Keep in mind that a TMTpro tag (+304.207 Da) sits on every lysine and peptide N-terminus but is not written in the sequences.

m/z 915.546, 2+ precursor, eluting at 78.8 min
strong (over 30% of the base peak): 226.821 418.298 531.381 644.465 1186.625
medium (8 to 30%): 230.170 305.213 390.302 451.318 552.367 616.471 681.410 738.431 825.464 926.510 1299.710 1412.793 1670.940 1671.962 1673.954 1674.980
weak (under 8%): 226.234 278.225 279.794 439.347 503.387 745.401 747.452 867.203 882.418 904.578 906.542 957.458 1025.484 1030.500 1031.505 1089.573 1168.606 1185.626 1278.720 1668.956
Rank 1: LLLPYTSGETK
Match confidence: 99%
Mods: only the fixed ones
Elemental formula: C72[13C]14H142N14[15N]4O24
Explained intensity: 72%
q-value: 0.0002
Organism: Bdellovibrio bacteriovorus
Neutral mass: 1829.077 Da
Stretches of unproven order: none
What each peak is:
y_1: 451.32
y_2: 552.37
y_3: 681.41
y_4: 738.43
y_5: 825.46
y_6: 926.51
y_7: 1089.57
y_8: 1186.63
y_9: 1299.71
y_10: 1412.79
b_1: 418.30
b_2: 531.38
b_3: 644.47
b_5: 904.58
b_9: 1278.72
y_8-H2O: 1168.61
a_1: 390.30
a_2: 503.39
a_3: 616.47
precursor-H2O++: 906.54
cleaved tag: 305.21

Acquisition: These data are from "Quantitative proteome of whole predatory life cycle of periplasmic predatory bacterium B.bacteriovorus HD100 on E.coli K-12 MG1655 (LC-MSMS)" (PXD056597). Sample species: Bdellovibrio bacteriovorus HD100. Recorded for this sample: strain: HD100 and K-12 MG1655; material: cell pellet; genotype: wild type; medium: Ca/HEPES buffer. Protease: trypsin. The mass spectrometer was Orbitrap Fusion Lumos.